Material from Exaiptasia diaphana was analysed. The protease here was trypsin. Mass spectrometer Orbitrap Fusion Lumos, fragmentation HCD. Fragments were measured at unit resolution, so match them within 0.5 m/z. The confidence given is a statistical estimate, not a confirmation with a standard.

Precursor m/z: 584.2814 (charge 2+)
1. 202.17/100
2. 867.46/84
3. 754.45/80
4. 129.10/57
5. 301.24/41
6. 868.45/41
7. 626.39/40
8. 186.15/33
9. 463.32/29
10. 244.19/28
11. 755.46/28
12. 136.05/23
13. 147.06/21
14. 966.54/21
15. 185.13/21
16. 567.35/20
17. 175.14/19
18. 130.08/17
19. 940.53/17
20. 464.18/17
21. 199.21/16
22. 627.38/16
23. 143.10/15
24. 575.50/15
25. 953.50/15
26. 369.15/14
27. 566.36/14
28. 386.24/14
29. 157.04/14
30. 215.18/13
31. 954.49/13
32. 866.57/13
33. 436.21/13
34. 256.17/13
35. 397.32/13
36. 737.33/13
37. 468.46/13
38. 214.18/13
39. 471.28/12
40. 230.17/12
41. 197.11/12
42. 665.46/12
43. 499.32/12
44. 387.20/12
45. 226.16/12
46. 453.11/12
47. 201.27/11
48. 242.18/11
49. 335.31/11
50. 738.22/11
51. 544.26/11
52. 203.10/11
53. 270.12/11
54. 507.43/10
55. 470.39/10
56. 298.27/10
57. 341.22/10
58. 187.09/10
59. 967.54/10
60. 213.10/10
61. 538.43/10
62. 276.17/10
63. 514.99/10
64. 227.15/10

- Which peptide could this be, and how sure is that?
  SNVLQYQC[Carbamidomethyl]R (confident, 99%)

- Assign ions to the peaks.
  175.14 = y(1) +R, 335.31 = y(2) +C[Carbamidomethyl], 463.32 = y(3) +Q, 626.39 = y(4) +Y, 754.45 = y(5) +Q, 867.46 = y(6) +L, 966.54 = y(7) +V, 202.17 = b(2) +SN, 301.24 = b(3) +V, 185.13 = b(2)-NH3, 397.32 = b(4)-NH3, 575.50 = precursor-H2O++, 136.05 = immonium Y, 627.38 = y(4) M+1, 755.46 = y(5) M+1, 868.45 = y(6) M+1, 967.54 = y(7) M+1

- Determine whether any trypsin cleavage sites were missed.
  Missed cleavages: none.